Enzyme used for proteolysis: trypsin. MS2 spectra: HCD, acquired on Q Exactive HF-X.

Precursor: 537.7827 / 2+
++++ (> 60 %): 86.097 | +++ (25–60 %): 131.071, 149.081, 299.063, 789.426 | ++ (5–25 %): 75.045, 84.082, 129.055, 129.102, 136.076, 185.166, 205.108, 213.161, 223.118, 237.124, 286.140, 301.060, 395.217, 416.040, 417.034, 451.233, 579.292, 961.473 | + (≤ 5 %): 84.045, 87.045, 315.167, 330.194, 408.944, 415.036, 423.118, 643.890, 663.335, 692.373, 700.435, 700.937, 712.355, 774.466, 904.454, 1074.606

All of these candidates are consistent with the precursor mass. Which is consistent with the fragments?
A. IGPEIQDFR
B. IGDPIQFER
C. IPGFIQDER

The answer is B.

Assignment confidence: secure
Labelled peaks: 84.045 (Imm-E-H2O), 86.097 (Imm-L/I), 286.140 (b3), 395.217 (y6^2), 451.233 (y3), 579.292 (y4), 692.373 (y5), 789.426 (y6), 904.454 (y7), 961.473 (y8)